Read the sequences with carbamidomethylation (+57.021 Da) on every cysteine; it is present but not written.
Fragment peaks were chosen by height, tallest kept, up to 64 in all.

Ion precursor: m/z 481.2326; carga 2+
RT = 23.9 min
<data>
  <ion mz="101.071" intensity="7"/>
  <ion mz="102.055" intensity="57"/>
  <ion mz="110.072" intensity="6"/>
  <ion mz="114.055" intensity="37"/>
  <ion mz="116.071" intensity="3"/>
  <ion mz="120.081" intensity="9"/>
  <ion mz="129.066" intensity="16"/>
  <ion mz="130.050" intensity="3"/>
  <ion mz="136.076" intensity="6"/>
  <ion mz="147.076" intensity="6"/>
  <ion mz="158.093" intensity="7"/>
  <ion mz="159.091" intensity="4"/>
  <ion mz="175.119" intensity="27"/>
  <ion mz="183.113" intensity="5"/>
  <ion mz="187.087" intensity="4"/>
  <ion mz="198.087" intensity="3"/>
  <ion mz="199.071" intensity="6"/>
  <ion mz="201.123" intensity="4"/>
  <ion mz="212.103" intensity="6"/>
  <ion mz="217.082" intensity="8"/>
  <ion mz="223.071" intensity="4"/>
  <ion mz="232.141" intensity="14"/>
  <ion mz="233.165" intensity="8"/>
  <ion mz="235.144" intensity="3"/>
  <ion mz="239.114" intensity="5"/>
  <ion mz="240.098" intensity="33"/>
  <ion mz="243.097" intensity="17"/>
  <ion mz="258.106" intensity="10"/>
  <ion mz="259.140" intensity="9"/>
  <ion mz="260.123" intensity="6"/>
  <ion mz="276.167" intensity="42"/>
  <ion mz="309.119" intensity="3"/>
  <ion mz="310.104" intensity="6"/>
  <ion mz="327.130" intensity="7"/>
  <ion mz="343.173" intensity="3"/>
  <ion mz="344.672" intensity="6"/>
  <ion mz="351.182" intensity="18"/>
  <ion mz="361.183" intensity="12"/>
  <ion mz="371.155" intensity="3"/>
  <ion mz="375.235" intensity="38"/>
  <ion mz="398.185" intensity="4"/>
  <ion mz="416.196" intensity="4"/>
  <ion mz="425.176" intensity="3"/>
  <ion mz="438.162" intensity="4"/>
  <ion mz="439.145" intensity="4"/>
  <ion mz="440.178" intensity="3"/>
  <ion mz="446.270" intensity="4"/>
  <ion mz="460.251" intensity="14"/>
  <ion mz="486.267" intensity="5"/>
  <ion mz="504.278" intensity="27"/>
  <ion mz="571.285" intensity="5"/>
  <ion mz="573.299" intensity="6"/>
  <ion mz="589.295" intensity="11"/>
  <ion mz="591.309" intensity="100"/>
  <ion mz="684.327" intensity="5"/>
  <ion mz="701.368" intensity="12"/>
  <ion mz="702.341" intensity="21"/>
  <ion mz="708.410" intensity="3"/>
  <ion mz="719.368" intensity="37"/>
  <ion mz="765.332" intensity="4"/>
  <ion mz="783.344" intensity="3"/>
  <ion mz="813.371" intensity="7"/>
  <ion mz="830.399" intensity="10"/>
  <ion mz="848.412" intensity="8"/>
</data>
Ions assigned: 175.119 y1; 276.167 y2; 375.235 y3; 504.278 y4; 591.309 y5; 719.368 y6; 848.412 y7; 114.055 b1; 243.097 b2; 371.155 b3; 158.093 y1-NH3; 259.140 y2-NH3; 486.267 y4-H2O; 573.299 y5-H2O; 702.341 y6-NH3; 351.182 y6-H2O(2+); 830.399 y7-H2O; 416.196 y7-NH3(2+); 440.178 b4-H2O; 183.113 VT-H2O internal; 199.071 SE-H2O internal; 201.123 VT internal; 217.082 SE internal; 240.098 EQ-H2O internal; 258.106 EQ internal; 101.071 imm(Q); 102.055 imm(E)
Putative peptide: [+42.0106]-AEQSEVTR
Probability correct: 0.99
Mods: acetylation on the N-terminus
Mass error: -0.6 ppm
Bonds covered: 7 of 7
From protein: Uncharacterized protein (BN1205_074620, A0A0F7V2T4)
Species: Toxoplasma gondii
Residues the ladder does not order: none
Likely interfering peptide: AWTHADTAEVEGR/3 at m/z 481.56, with 232.141 y2; 361.183 y3; 460.251 y4; 589.295 y5; 783.344 b7

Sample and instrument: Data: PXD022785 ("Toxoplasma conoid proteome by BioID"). The specimen is from Toxoplasma gondii RH. Sample conditions: strain: RH Δku80 TATi; material: tachyzoites; treatment: biotin; dose: 150 µM; time: 24 h; medium: ED1 medium in human foreskin fibroblasts; extract: streptavidin pulldown. The protease here was trypsin. The data come from Q Exactive.